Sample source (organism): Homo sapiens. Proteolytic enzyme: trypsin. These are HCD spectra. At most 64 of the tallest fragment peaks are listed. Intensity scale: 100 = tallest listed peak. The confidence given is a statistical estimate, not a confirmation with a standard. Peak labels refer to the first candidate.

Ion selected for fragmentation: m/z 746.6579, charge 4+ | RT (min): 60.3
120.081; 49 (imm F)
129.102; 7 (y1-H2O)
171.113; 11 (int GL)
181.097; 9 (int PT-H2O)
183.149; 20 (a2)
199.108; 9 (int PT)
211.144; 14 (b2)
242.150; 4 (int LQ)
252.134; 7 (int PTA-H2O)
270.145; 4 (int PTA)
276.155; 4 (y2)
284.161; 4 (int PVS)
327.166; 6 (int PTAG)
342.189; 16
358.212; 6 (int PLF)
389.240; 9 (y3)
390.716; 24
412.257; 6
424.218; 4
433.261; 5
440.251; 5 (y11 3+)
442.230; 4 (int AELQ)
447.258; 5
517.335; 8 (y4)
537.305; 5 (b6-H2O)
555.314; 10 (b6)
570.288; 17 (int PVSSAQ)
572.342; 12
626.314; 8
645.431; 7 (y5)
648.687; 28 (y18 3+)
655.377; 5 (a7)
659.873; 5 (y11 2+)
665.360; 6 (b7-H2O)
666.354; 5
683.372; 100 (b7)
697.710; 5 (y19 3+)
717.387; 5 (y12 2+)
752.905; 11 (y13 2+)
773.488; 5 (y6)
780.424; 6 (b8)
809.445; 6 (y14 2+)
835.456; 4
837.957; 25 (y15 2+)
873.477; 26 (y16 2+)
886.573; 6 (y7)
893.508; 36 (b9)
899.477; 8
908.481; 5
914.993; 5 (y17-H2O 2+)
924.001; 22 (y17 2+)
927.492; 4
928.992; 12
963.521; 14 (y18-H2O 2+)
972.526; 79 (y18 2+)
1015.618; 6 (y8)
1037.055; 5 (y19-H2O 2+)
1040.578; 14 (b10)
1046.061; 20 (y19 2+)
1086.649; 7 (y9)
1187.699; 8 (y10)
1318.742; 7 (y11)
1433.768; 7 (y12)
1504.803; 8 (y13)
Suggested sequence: LPVSSAQPLFPTAGLADMTAELQKKLEK
Certainty: strong
PTMs: none; Chemical formula: C134H223N33O41S; Mass error: -2.5 ppm; Protein: Signal-transducing adaptor protein 2 (STAP2, Q9UGK3); Location: 370-397; Protein's organism: Homo sapiens; Observed mass: 2982.602 Da; Residues whose order the peaks leave open: L1-P2, V3-A6, E27-K28